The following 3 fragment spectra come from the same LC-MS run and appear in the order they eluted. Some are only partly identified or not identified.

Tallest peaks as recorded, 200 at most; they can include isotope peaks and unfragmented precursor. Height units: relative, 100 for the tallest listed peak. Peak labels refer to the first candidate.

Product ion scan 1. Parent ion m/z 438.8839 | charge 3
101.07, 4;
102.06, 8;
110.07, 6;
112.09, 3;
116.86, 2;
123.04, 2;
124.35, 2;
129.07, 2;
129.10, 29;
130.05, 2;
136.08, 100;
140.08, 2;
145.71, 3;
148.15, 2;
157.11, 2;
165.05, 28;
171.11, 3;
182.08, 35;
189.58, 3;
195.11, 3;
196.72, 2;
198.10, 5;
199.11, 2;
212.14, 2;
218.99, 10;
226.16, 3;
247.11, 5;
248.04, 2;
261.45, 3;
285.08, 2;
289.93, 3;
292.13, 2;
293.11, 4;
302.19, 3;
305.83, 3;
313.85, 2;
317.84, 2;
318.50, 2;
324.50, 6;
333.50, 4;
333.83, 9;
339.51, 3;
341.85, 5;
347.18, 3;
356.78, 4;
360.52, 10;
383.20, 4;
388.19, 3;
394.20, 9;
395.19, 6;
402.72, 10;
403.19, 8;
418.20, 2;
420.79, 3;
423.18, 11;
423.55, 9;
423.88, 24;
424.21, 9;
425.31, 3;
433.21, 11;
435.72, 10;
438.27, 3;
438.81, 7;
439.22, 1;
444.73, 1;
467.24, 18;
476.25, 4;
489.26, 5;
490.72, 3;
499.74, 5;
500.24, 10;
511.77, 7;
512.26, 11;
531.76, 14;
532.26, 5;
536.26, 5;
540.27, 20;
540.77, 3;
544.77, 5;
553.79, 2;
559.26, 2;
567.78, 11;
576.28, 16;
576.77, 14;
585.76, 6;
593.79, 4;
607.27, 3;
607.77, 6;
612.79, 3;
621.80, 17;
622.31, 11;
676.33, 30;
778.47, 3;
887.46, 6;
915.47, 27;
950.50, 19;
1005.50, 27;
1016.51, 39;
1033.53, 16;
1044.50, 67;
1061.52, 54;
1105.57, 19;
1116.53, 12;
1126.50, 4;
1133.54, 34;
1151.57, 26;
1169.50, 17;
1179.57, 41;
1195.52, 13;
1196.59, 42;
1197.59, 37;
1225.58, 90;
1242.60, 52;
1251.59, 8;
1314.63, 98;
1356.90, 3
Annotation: no assignments
Best hit: unassigned
Neutral mass: 1313.630 Da

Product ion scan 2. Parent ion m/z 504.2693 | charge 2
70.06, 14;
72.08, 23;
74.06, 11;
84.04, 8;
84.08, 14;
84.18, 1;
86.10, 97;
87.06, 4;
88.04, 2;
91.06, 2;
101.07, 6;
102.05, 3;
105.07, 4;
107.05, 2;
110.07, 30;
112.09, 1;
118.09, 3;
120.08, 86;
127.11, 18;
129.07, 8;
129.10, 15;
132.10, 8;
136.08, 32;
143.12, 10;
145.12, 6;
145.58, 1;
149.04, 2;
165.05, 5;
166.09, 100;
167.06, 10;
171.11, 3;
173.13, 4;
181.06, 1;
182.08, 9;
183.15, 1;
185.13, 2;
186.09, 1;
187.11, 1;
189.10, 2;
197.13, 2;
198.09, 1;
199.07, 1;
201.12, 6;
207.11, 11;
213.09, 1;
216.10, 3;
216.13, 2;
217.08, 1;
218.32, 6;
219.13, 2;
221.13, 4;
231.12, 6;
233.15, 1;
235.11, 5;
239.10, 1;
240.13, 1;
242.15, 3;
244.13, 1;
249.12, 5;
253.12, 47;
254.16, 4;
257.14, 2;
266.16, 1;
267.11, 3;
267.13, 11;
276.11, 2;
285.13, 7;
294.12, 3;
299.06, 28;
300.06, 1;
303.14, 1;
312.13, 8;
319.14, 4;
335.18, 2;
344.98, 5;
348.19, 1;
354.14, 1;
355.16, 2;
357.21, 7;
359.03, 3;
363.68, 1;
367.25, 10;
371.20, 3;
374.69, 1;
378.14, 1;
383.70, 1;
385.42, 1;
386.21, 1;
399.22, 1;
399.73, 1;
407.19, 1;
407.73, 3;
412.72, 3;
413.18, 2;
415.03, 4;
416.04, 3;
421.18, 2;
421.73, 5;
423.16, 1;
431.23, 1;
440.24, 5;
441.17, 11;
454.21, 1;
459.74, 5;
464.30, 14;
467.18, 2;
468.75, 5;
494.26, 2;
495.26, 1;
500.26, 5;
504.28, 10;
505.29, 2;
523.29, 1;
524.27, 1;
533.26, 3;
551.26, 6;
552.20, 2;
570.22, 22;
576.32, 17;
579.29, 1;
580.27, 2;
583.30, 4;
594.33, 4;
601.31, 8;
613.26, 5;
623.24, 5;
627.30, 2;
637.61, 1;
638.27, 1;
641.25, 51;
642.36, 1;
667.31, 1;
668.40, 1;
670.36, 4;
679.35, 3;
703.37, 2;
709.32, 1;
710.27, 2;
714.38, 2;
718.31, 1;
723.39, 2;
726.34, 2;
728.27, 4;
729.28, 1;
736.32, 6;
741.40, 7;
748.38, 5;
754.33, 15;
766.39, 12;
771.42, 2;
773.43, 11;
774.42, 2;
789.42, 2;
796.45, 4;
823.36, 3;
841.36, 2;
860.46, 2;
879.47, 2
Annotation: 166.09 = y(1) +F | 267.13 = y(2) +T | 551.26 = y(4) +HF | 679.35 = y(5) +K | 766.39 = y(6) +S | 383.70 = y(6)++ | 879.47 = y(7) +L | 440.24 = y(7)++ | 468.75 = y(8)++ +G | 129.07 = b(2) +AG | 242.15 = b(3) +L | 594.33 = b(6) +SKH | 741.40 = b(7) +F | 371.20 = b(7)++ | 421.73 = b(8)++ +T | 249.12 = y(2)-H2O | 533.26 = y(4)-H2O | 748.38 = y(6)-H2O | 374.69 = y(6)-H2O++ | 431.23 = y(7)-H2O++ | 459.74 = y(8)-H2O++ | 576.32 = b(6)-H2O | 723.39 = b(7)-H2O | 412.72 = b(8)-H2O++ | 101.07 = a(2) | 143.12 = GL-CO internal | 171.11 = GL internal | 173.13 = LS-CO internal | 201.12 = LS internal | 216.13 = SK internal | 257.14 = HF-CO internal | 266.16 = KH internal | 285.13 = HF internal | 500.26 = SKHF internal | 74.06 = Imm-T | 84.08 = Imm-K-NH3 | 86.10 = Imm-L/I | 110.07 = Imm-H | 120.08 = Imm-F
Best hit: AGLSKHFTF
ID confidence: secure
Modifications: none
Calculated monoisotopic mass: 1006.5236 Da
Taxon: Homo sapiens
Neutral mass: 1006.524 Da
Likely co-fragmented peptide: SSHEEALSF/2 at m/z 503.73, with 253.12 = y(2) | 312.13 = b(3) | 441.17 = b(4) | 570.22 = b(5) | 641.25 = b(6) | 754.33 = b(7) | 841.36 = b(8)

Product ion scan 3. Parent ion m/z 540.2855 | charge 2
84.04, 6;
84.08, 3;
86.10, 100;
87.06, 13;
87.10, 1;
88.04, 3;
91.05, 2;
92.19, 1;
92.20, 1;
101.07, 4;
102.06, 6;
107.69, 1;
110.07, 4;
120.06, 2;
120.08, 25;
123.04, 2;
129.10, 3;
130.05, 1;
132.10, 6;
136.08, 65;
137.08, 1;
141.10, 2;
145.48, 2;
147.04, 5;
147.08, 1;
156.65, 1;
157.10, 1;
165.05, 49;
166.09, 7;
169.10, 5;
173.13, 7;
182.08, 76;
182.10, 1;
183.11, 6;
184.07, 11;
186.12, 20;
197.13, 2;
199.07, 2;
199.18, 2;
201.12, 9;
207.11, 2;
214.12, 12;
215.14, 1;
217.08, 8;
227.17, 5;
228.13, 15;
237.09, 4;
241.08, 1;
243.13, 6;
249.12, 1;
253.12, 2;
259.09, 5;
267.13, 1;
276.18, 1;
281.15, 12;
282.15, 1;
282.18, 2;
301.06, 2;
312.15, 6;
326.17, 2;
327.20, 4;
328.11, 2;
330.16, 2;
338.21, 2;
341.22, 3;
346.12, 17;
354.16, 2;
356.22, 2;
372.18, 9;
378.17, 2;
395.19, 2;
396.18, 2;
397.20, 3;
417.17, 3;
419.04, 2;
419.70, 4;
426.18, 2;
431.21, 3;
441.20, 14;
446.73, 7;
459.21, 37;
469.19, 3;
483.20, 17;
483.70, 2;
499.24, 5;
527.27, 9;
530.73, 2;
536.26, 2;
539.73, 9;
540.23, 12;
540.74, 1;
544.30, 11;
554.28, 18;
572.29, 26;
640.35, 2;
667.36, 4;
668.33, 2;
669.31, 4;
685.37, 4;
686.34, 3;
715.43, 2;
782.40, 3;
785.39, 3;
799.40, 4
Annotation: 182.08 = y(1) +Y | 281.15 = y(2) +V | 243.13 = b(2) +EI | 330.16 = b(3) +S | 459.21 = b(4) +E | 686.34 = b(6) +VQ | 312.15 = b(3)-H2O | 441.20 = b(4)-H2O | 669.31 = b(6)-NH3 | 782.40 = b(7)-NH3 | 102.06 = a(1) | 215.14 = a(2) | 431.21 = a(4) | 173.13 = IS-CO internal | 183.11 = IS-H2O internal | 199.07 = SE-H2O internal | 201.12 = IS internal | 217.08 = SE internal | 228.13 = VQ internal | 341.22 = VQL internal | 84.04 = Imm-E-H2O | 86.10 = Imm-L/I | 101.07 = Imm-Q | 136.08 = Imm-Y | 87.10 = Imm-L/I 13C | 137.08 = Imm-Y 13C
Best hit: EISEVQLVY
ID confidence: probable
Modifications: none
Calculated monoisotopic mass: 1078.5546 Da
Taxon: Homo sapiens
Neutral mass: 1078.556 Da

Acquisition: organism=Homo sapiens. Tissue or cell lysis in CHAPS buffer, MHC I immunoprecipitation with W6/32 antibody beads, acid elution, C18 stage-tip peptide isolation; nanoLC-MS/MS on Orbitrap (Q Exactive HF / HF-X), positive mode, data-dependent acquisition. Digestion enzyme: none used.